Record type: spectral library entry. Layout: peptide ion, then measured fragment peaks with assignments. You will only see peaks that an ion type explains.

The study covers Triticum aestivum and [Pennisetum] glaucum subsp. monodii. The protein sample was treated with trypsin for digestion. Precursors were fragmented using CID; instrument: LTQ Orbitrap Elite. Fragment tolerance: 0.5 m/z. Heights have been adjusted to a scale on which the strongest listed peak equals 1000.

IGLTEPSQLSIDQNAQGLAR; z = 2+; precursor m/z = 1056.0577
1598.79 <814> "y15 iso1"
1597.73 <708> "y15"
1580.72 <77> "y15-NH3"
1286.72 <325> "y12 iso1"
1285.71 <368> "y12"
1254.84 <113> "b12"
1173.58 <708> "y11 iso1"
1172.58 <1000> "y11"
1121.65 <66> "b11-H2O"
1086.60 <108> "y10 iso1"
1085.65 <241> "y10"
1026.59 <60> "b10"
1008.49 <109> "b10-H2O"
973.48 <443> "y9 iso1"
972.48 <691> "y9"
939.33 <107> "b9"
922.61 <98> "b9-NH3"
921.42 <60> "b9-H2O"
858.44 <133> "y8 iso1"
857.45 <267> "y8"
799.68 <586> "y15++"
790.59 <135> "y15-H2O++"
730.42 <71> "y7 iso1"
729.41 <205> "y7"
615.40 <79> "y6"
544.35 <81> "y5"
416.29 <90> "y4"
Est. probability: 99%

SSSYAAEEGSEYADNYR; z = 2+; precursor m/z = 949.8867
1404.60 <115> "y12 iso1"
1403.55 <297> "y12"
1332.51 <316> "y11"
1261.43 <92> "b12"
1204.54 <367> "y10 iso1"
1203.50 <611> "y10"
1075.48 <545> "y9 iso1"
1074.44 <1000> "y9"
1017.49 <324> "y8"
913.59 <85> "y7-H2O iso1"
912.47 <158> "y7-H2O"
906.58 <122> "y16++"
802.55 <208> "y6 iso1"
801.36 <531> "y6"
638.34 <310> "y5"
567.27 <213> "y4 or b6"
452.18 <228> "y3"
Est. probability: 99%

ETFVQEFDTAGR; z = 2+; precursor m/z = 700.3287
1169.60 <105> "y10"
1022.50 <241> "y9"
924.52 <427> "y8 iso1"
923.53 <880> "y8"
907.45 <128> "y8-NH3 iso1"
906.49 <275> "y8-NH3"
796.44 <368> "y7 iso1"
795.46 <1000> "y7"
716.33 <344> "b6-H2O"
667.32 <289> "y6 iso1"
666.40 <720> "y6"
520.22 <180> "y5 iso1"
519.27 <514> "y5"
477.25 <116> "b4"
459.22 <259> "b4-H2O"
404.16 <245> "y4"
360.20 <225> "b3-H2O"
Est. probability: 99%

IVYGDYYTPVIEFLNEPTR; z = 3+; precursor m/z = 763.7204
1414.72 <228> "b12 iso1"
1413.78 <227> "b12"
1172.65 <237> "b10 iso1"
1171.72 <391> "b10"
1039.12 <253> "y17++"
1005.55 <203> "y8"
976.54 <221> "b8 iso1"
975.51 <330> "b8"
959.36 <1000> "b16++"
957.45 <162> "b8-H2O or y16++"
877.51 <177> "y7 iso1"
876.51 <483> "y7"
874.52 <125> "b7"
730.46 <253> "y6 iso1"
729.44 <611> "y6"
712.33 <172> "y6-NH3"
708.24 <265> "y12++"
707.44 <159> "b12++"
657.80 <225> "y11++"
617.33 <257> "y5 iso1"
616.42 <937> "y5"
599.34 <226> "y5-NH3"
502.26 <269> "y4"
374.20 <116> "y3 iso1"
373.19 <530> "y3"
Est. probability: 99%

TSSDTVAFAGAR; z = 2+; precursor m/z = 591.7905
994.58 <333> "y10"
907.48 <405> "y9"
792.42 <299> "y8"
691.47 <942> "y7"
522.30 <353> "y5 iso1"
521.23 <1000> "y5"
503.27 <305> "y5-H2O"
474.26 <309> "b5-H2O"
374.13 <704> "y4"
303.10 <322> "y3"
Est. probability: 99%

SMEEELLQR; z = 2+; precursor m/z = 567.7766
960.53 <98> "b8"
917.61 <348> "y7 iso1"
916.54 <1000> "y7"
899.53 <120> "y7-NH3"
898.54 <117> "y7-H2O"
833.42 <83> "b7 iso1"
832.44 <203> "b7"
788.57 <191> "y6 iso1"
787.57 <536> "y6"
770.64 <65> "y6-NH3"
719.42 <242> "b6"
701.40 <160> "b6-H2O"
659.47 <135> "y5 iso1"
658.47 <613> "y5"
606.31 <107> "b5"
588.22 <115> "b5-H2O"
530.39 <146> "y4 iso1"
529.48 <587> "y4"
524.52 <111> "y8++"
477.25 <131> "b4"
459.04 <187> "y7++"
417.26 <193> "y3 iso1"
416.29 <846> "y3"
348.17 <170> "b3"
303.13 <439> "y2"
219.00 <194> "b2"
175.20 <98> "y1"
Est. probability: 99%